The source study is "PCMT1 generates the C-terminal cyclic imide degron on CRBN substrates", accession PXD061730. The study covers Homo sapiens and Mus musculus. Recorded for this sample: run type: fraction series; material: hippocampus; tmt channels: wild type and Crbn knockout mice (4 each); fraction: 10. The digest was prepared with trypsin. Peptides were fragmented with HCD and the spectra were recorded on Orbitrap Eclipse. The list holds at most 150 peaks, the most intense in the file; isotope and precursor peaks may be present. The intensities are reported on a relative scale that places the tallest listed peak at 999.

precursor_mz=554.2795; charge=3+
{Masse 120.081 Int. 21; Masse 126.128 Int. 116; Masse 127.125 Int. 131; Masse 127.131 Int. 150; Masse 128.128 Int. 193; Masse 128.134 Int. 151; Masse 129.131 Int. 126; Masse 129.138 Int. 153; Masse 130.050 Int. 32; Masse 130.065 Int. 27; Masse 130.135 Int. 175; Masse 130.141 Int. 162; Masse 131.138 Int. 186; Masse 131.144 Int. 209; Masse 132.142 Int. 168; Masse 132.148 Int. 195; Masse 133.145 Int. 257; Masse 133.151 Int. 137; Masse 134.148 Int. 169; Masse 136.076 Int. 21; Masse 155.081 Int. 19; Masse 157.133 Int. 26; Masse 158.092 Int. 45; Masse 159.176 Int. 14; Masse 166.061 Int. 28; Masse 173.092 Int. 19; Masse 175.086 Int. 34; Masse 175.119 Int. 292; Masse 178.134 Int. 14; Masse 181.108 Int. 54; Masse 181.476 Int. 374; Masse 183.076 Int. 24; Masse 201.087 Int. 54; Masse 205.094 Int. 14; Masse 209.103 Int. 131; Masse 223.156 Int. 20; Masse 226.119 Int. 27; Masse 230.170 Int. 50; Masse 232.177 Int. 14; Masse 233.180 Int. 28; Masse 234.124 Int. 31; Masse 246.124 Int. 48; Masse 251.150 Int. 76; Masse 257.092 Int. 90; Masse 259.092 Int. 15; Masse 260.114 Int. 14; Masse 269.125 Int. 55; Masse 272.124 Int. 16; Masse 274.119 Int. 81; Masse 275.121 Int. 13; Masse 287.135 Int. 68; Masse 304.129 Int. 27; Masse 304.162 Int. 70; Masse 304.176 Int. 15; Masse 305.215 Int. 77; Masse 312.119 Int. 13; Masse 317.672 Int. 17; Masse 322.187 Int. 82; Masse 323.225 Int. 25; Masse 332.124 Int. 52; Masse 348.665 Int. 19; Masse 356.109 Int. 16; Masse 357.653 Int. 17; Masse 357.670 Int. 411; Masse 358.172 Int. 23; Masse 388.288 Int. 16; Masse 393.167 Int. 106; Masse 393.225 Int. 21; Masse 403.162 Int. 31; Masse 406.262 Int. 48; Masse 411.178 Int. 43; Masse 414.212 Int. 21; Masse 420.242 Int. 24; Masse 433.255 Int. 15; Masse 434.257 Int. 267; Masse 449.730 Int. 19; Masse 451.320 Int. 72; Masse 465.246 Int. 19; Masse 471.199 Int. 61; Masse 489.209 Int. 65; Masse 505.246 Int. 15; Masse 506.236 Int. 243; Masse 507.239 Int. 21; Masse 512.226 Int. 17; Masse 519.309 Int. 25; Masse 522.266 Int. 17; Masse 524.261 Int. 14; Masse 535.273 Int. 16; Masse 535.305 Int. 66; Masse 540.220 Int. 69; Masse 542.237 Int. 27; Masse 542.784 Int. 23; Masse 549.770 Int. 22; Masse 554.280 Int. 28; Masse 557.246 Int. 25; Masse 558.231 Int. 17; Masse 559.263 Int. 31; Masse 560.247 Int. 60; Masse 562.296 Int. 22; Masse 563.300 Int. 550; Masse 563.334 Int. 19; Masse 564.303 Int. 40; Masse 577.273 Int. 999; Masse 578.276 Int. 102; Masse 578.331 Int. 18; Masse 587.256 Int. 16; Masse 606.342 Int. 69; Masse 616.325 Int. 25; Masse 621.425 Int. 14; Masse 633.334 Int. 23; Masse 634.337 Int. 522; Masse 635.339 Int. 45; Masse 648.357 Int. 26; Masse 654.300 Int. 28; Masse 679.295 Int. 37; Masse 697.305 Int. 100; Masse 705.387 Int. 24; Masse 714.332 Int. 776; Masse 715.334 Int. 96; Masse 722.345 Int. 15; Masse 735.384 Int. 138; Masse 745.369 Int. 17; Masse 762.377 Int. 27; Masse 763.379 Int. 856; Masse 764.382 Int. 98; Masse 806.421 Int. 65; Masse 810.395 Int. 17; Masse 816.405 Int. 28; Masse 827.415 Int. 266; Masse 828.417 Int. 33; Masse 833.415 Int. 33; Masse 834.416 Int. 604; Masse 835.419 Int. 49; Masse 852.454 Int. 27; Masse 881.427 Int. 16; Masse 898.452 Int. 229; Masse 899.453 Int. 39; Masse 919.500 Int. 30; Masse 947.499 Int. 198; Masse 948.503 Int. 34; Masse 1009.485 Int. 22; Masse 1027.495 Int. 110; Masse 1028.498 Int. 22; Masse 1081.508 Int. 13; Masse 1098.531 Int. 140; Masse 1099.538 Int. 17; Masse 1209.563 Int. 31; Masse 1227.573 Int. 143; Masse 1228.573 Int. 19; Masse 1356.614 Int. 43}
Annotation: 126.128 [tag reporter], 127.125 [tag reporter], 127.131 [tag reporter], 128.128 [tag reporter], 128.134 [tag reporter], 129.131 [tag reporter], 129.138 [tag reporter], 130.135 [tag reporter], 130.141 [tag reporter], 131.138 [tag reporter], 131.144 [tag reporter], 132.142 [tag reporter], 132.148 [tag reporter], 133.145 [tag reporter], 133.151 [tag reporter], 134.148 [tag reporter], 158.092 [y1-NH3], 173.092 [internal-EA-CO], 175.119 [y1], 181.108 [internal-HA-CO], 183.076 [internal-EA-H2O], 201.087 [internal-EA], 209.103 [internal-HA], 223.156 [internal-LH-CO], 246.124 [internal-AW[Oxidation]-CO], 251.150 [internal-LH], 272.124 [internal-AEA], 274.119 [internal-AW[Oxidation]], 275.121 [internal-AW[Oxidation] isotope], 287.135 [y2-NH3], 304.129 [internal-W[Oxidation]E-CO], 304.162 [y2], 305.215 [whole tag], 322.187 [internal-ALH], 332.124 [internal-W[Oxidation]E], 348.665 [y5-H2O++], 357.670 [y5++], 358.172 [y5++ isotope], 393.225 [internal-ALHA], 403.162 [internal-AW[Oxidation]E], 406.262 [a1], 411.178 [internal-HAW[Oxidation]], 414.212 [y6++], 434.257 [b1], 449.730 [y7++], 489.209 [y3-NH3], 505.246 [y8-H2O++], 506.236 [y3], 507.239 [y3 isotope], 524.261 [internal-LHAW[Oxidation]], 535.305 [a2], 540.220 [internal-HAW[Oxidation]E], 542.784 [b7++], 549.770 [y9++], 554.280 [parent+++], 559.263 [y4-H2O], 560.247 [y4-NH3], 563.300 [b2], 564.303 [b2 isotope], 577.273 [y4], 578.276 [y4 isotope], 606.342 [a3], 616.325 [b3-H2O], 634.337 [b3], 635.339 [b3 isotope], 697.305 [y5-NH3], 714.332 [y5], 715.334 [y5 isotope], 735.384 [a4], 745.369 [b4-H2O], 763.379 [b4], 764.382 [b4 isotope], 806.421 [a5], 810.395 [y6-NH3], 816.405 [b5-H2O], 827.415 [y6], 828.417 [y6 isotope], 834.416 [b5], 835.419 [b5 isotope], 881.427 [y7-NH3], 898.452 [y7], 899.453 [y7 isotope], 919.500 [a6], 947.499 [b6], 948.503 [b6 isotope], 1009.485 [y8-H2O], 1027.495 [y8], 1028.498 [y8 isotope], 1081.508 [y9-NH3], 1098.531 [y9], 1099.538 [y9 isotope], 1209.563 [y10-H2O], 1227.573 [y10], 1228.573 [y10 isotope]
Candidates, best first:
#1 [TMTpro]-EEAEALHAW[Oxidation]ER, probability 90%
Chemical formula: C66[13C]7H110N18[15N]2O24 | Calculated mass: 1659.8177 Da | Precursor error: -0.6 ppm | Intensity explained: 86% | Protein's organism: Mus musculus | Order not shown by the fragments: none